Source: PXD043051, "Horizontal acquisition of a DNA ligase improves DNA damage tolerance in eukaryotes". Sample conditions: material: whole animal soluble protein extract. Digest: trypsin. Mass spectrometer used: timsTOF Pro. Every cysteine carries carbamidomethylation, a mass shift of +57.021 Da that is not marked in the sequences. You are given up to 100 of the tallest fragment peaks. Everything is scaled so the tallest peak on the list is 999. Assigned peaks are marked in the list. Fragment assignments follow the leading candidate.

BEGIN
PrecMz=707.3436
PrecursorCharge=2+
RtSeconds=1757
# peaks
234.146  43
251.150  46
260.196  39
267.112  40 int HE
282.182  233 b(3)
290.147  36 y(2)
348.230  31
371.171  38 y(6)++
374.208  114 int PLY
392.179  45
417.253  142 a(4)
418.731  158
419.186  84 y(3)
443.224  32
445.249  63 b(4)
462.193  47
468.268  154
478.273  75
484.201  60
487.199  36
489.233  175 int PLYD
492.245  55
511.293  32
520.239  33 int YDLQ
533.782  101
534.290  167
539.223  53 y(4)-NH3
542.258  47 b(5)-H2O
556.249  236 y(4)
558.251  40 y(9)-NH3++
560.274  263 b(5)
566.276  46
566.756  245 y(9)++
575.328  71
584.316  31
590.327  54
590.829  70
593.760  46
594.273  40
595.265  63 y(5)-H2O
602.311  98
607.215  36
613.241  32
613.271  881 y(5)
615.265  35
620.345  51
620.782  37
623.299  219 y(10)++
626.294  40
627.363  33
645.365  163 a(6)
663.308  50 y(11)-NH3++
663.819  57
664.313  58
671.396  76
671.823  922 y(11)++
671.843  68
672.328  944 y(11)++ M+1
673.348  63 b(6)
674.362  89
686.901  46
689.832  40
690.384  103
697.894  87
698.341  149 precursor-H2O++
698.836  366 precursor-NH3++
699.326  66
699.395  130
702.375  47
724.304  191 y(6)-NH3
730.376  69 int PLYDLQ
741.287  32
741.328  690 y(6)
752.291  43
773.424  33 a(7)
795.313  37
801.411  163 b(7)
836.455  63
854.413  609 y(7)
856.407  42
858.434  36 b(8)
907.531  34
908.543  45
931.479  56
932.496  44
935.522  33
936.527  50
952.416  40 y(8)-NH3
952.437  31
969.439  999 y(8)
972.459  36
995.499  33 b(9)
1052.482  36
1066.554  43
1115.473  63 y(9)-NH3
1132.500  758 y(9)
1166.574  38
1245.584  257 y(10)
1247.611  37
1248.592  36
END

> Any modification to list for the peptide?
No.

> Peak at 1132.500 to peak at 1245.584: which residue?
It works out to 113.084, which fits leucine or isoleucine (L/I) (residue mass 113.084).

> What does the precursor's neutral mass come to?
1412.673 Da, calculated as (m/z − 1.00728) × 2.

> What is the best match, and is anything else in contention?
  APLYDLQGHEDR: 99%

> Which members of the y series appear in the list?
y2, y3, y4, y5, y6, y7, y8, y9, y10 and y11.

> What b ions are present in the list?
b3, b4, b5, b6, b7, b8 and b9.

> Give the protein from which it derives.
Ribosome biogenesis protein WDR12 homolog (EDS130_LOCUS45917, A0A815WZ54, Adineta ricciae), residues 358 to 369; it is shared, with other genes numbering 7.

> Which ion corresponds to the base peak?
m/z: 969.439 | Ion: y(8) | Description: the last 8 residues (DLQGHEDR), charge 1+